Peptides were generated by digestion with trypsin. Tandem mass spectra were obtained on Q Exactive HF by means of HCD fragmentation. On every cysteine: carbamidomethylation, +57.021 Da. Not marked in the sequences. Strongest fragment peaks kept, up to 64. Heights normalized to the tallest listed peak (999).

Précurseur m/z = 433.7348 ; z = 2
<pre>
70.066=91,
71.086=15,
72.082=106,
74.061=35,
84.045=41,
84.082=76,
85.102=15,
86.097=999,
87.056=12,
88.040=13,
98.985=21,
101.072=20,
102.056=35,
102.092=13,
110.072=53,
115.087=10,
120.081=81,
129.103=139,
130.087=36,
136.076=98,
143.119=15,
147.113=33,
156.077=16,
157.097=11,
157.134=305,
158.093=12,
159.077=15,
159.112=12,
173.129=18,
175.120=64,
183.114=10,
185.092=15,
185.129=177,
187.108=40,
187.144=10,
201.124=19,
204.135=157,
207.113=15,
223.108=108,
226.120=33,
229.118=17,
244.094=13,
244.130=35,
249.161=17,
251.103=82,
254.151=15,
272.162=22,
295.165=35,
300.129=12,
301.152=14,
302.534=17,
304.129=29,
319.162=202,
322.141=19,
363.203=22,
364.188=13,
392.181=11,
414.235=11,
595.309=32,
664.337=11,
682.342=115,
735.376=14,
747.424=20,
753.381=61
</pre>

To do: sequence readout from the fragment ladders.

The precursor appears at m/z 433.7348 with charge 2+; its neutral mass is 865.455 Da.

y series from the C-terminal end, starting value H2O + H+ (19.018):
y1 147.113: +128.095 = K
y2 204.135: +57.022 = G
y3 319.162: +115.027 = D
y5 595.309: +276.147 = a gap, perhaps L/I + Y
y6 682.342: +87.033 = S
y7 753.381: +71.039 = A
Gap from the last y ion to MH+: 113.08 = L/I

b-ion ladder, read starting at the N-terminus, from a single proton (1.007):
b2 185.129: +184.122 = a gap, perhaps A + L/I
b3 272.162: +87.033 = S

The steps fix LAS[276.147 Da]DGK, where a mass stands for residues that they leave open. Each L may be isoleucine.

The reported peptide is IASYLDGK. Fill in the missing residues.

- YL: calculated 276.147, observed 276.147
Peptide mass: 865.455 Da (calculated).

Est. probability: 99%
Assignments:
84.08,immonium K-NH3
86.10,immonium L/I
88.04,immonium D
129.10,y1-H2O
130.09,y1-NH3
136.08,immonium Y
147.11,y1
157.13,a2
159.08,int(AS)
185.13,b2
187.11,y2-NH3
201.12,int(LD-CO)
204.14,y2
223.11,int(SY-CO)
229.12,int(LD)
251.10,int(SY)
254.15,b3-H2O
272.16,b3
301.15,y3-H2O
304.13,int(ASY-H2O)
319.16,y3
322.14,int(ASY)
364.19,int(SYL)
392.18,int(YLD)
414.24,y4-H2O
595.31,y5
664.34,y6-H2O
682.34,y6
735.38,y7-H2O
753.38,y7